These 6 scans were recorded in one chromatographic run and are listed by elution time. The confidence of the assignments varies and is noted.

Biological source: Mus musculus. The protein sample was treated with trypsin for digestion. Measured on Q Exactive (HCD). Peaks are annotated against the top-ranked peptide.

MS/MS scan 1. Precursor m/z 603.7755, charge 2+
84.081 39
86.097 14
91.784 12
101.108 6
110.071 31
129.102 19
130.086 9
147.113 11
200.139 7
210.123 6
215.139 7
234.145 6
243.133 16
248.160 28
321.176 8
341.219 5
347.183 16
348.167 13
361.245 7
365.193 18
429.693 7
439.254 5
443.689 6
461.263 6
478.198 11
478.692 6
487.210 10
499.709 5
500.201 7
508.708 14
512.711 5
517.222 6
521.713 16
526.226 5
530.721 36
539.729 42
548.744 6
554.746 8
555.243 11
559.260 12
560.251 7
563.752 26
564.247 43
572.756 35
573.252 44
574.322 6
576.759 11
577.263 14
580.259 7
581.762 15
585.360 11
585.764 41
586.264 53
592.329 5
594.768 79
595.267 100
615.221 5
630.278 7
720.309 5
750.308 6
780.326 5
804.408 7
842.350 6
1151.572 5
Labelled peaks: 147.11 y1, 234.15 y2, 321.18 y3, 592.33 y6, 842.35 y8, 365.19 b3, 615.22 b5, 443.69 b8^2+, 487.21 b9^2+, 530.72 b10^2+, 129.10 y1-H2O, 130.09 y1-NH3, 574.32 y6-H2O, 210.12 b2-H2O, 347.18 b3-H2O, 348.17 b3-NH3, 478.20 b9-H2O^2+, 478.69 b9-NH3^2+, 521.71 b10-H2O^2+, 200.14 a2, 594.77 precursor-H2O^2+, 595.27 precursor-NH3^2+, 84.08 imm K-NH3, 86.10 imm L/I, 101.11 imm K, 110.07 imm H
Top candidate: QVHPDTGISSK + a calcium ion in place of two protons (+37.947 Da) (site open)
ID confidence: 90%
Measured neutral mass: 1205.536 Da

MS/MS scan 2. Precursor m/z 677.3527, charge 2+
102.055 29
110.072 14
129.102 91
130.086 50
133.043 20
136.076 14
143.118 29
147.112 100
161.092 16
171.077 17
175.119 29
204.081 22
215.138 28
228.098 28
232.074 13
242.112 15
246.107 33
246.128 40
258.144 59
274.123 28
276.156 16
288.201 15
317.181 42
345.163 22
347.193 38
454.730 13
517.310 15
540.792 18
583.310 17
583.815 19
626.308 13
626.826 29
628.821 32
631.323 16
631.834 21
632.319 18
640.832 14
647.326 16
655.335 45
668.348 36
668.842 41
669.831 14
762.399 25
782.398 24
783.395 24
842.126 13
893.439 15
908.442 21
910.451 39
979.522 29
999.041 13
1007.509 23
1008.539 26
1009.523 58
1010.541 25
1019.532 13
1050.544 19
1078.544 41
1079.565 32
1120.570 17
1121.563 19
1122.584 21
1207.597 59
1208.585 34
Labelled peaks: none
Top candidate: none found
Measured neutral mass: 1352.691 Da

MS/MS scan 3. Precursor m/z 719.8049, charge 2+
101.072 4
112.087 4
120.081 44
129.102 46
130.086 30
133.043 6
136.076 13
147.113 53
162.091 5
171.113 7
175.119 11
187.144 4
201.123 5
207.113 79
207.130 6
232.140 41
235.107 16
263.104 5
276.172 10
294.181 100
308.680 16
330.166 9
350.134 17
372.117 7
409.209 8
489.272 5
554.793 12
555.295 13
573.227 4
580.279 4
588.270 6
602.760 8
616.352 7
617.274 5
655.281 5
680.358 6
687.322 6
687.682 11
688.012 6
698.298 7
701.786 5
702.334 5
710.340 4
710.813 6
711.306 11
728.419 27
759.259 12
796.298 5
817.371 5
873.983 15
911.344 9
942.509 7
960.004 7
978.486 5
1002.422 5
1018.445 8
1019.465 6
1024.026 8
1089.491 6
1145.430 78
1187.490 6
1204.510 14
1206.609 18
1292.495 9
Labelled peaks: 147.11 y1, 294.18 y2, 409.21 y3, 680.36 y6, 817.37 y7, 1018.45 y9, 1089.49 y10, 1204.51 y11, 602.76 y11^2+, 235.11 b2, 350.13 b3, 759.26 b7, 1145.43 b11, 1292.50 b12, 129.10 y1-H2O, 130.09 y1-NH3, 276.17 y2-H2O, 1187.49 y11-NH3, 207.11 a2, 710.81 precursor-H2O^2+, 711.31 precursor-NH3^2+, 263.10 internal FD, 330.17 internal TLD, 120.08 imm F
Top candidate: SFDANSDGTLDFK plus a sodium ion in place of a proton (+21.982 Da), site not determined
ID confidence: 90%
Measured neutral mass: 1437.595 Da

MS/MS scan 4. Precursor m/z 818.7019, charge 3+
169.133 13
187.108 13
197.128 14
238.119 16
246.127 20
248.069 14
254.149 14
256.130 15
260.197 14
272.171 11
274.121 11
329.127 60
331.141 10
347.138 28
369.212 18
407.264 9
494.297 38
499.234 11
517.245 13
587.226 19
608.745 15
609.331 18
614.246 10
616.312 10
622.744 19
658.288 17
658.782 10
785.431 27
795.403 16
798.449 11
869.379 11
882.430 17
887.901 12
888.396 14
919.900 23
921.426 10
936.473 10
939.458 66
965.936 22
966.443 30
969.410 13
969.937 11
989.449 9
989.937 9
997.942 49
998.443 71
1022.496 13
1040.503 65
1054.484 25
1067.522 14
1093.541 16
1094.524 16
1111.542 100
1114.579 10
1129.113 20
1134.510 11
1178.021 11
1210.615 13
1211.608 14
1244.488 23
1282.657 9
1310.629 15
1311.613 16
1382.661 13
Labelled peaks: 260.20 y2, 407.26 y3, 494.30 y4, 609.33 y5, 795.40 y6, 882.43 y7, 939.46 y8, 1040.50 y9, 1111.54 y10, 1210.62 y11, 869.38 y16^2+, 919.90 y17^2+, 997.94 y19^2+, 1054.48 y20^2+, 1134.51 y21^2+, 1178.02 y22^2+, 187.11 b2, 347.14 b3, 517.25 b5, 616.31 b6, 1244.49 b12, 1022.50 y9-H2O, 1093.54 y10-H2O, 1094.52 y10-NH3, 887.90 y17-CH4SO^2+, 329.13 b3-H2O, 499.23 b5-H2O, 246.13 internal C[+57.0215]L-CO, 248.07 internal SC[+57.0215], 274.12 internal C[+57.0215]L, 331.14 internal C[+57.0215]LG, 888.40 y17-CH4SO^2+ iso1, 998.44 y19^2+ iso1, 1211.61 y11 iso1
Top candidate: VSC[+57.0215]LGVTDDGM[+15.9949]AVATGSWDSFLK, carrying a sodium ion in place of a proton (+21.982 Da) at an undetermined site
ID confidence: 90%
Measured neutral mass: 2453.084 Da

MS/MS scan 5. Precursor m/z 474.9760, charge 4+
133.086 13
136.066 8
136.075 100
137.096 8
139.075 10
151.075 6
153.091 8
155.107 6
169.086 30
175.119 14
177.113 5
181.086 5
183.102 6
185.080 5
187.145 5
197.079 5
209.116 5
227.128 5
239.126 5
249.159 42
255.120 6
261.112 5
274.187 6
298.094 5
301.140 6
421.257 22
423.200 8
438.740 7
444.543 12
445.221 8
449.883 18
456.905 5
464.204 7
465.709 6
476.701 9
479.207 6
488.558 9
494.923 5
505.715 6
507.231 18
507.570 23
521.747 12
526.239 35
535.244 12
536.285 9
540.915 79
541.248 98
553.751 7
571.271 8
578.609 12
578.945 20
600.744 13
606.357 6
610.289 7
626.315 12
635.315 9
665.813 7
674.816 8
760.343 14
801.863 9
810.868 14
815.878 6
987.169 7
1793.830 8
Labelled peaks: 175.12 y1, 274.19 y2, 421.26 y3, 553.75 y9^2+, 610.29 y10^2+, 760.34 y13^2+, 810.87 y14^2+, 665.81 y11-NH3^2+, 801.86 y14-H2O^2+, 249.16 a2, 136.08 imm Y
Top candidate: YITGDQLGALYQDFVR, carrying a calcium ion in place of two protons (+37.947 Da) at an undetermined site
ID confidence: 40%
Measured neutral mass: 1895.875 Da

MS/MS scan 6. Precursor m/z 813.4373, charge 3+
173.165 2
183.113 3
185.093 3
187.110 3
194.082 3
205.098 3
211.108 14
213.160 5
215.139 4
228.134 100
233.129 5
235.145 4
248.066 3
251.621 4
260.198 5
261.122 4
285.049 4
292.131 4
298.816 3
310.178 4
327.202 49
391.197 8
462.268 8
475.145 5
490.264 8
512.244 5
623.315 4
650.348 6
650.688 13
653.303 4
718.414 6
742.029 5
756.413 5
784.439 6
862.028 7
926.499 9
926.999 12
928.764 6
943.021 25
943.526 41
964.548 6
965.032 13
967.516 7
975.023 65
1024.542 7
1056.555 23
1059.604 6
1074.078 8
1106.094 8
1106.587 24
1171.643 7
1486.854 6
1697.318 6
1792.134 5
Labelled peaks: 260.20 y2, 926.50 y17^2+, 975.02 y18^2+, 1056.56 y19^2+, 1106.09 y20^2+, 228.13 b2, 327.20 b3, 490.26 b4, 943.02 y18-CH4SO^2+, 211.11 b2-NH3, 310.18 b3-NH3, 462.27 a4, 187.11 internal SV, 213.16 internal VL, 215.14 internal LT, 233.13 internal YP-CO, 261.12 internal YP, 391.20 internal QVY, 927.00 y17^2+ iso1, 943.53 y18-CH4SO^2+ iso1
Top candidate: VQVYPPVGAM[+15.9949]SVLTQLQESLLK plus a sodium ion in place of a proton (+21.982 Da), site not determined
ID confidence: 25%
Runners-up: VQVYPP[+15.9949]VGAMSVLTQLQESLLK + a sodium ion in place of a proton (+21.982 Da) (site open) [15%]
Measured neutral mass: 2437.290 Da